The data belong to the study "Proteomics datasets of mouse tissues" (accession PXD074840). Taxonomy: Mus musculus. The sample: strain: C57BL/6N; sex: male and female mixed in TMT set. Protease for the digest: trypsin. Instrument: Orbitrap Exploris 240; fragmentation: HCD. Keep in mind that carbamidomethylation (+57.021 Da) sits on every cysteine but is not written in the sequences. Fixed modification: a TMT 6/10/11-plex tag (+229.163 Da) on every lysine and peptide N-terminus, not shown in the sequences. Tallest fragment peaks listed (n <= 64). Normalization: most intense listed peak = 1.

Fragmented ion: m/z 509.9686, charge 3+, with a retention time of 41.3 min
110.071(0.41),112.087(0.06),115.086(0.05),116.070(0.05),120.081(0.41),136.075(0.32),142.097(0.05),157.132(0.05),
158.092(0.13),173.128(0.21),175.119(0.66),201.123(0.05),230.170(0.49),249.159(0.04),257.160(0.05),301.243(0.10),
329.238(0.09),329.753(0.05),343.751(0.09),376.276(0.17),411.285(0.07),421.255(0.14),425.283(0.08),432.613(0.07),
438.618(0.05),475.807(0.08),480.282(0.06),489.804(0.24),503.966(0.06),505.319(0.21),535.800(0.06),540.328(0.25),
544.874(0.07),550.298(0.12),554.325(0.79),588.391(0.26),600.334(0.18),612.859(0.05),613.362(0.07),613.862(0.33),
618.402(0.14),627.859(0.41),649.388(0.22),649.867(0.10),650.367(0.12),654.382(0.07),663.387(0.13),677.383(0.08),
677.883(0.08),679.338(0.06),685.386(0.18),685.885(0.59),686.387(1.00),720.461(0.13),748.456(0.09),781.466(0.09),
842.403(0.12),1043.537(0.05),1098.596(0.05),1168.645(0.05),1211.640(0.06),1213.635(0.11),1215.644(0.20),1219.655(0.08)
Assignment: VKYEEFVR
Estimated probability: 0.99
PTMs: only the fixed ones
Chemical formula: C66[13C]8H116N14[15N]2O18
Monoisotopic mass: 1526.8863 Da
Precursor error: -1.5 ppm
Bond coverage: 7 of 7
Source protein: Calmodulin-4 (Calm4, Q9JM83)
Residues: 136-143
Peak assignments:
110.071(0.41) "?",112.087(0.06) "immonium R-NH3",115.086(0.05) "?",116.070(0.05) "?",120.081(0.41) "immonium F",136.075(0.32) "immonium Y",142.097(0.05) "?",157.132(0.05) "?",
158.092(0.13) "y1-NH3",173.128(0.21) "?",175.119(0.66) "y1",201.123(0.05) "?",230.170(0.49) "cleaved tag",249.159(0.04) "?",257.160(0.05) "y2-NH3",301.243(0.10) "a1",
329.238(0.09) "b1",329.753(0.05) "?",343.751(0.09) "b2^2+",376.276(0.17) "?",411.285(0.07) "?",421.255(0.14) "y3",425.283(0.08) "b3^2+",432.613(0.07) "?",
438.618(0.05) "?",475.807(0.08) "?",480.282(0.06) "?",489.804(0.24) "b4^2+",503.966(0.06) "precursor-H2O^3+",505.319(0.21) "?",535.800(0.06) "?",540.328(0.25) "?",
544.874(0.07) "?",550.298(0.12) "y4",554.325(0.79) "b5^2+",588.391(0.26) "?",600.334(0.18) "y7^2+",612.859(0.05) "?",613.362(0.07) "?",613.862(0.33) "?",
618.402(0.14) "?",627.859(0.41) "b6^2+",649.388(0.22) "?",649.867(0.10) "?",650.367(0.12) "int KYE",654.382(0.07) "?",663.387(0.13) "?",677.383(0.08) "?",
677.883(0.08) "?",679.338(0.06) "y5",685.386(0.18) "?",685.885(0.59) "?",686.387(1.00) "?",720.461(0.13) "?",748.456(0.09) "?",781.466(0.09) "?",
842.403(0.12) "y6",1043.537(0.05) "?",1098.596(0.05) "?",1168.645(0.05) "?",1211.640(0.06) "?",1213.635(0.11) "?",1215.644(0.20) "?",1219.655(0.08) "?"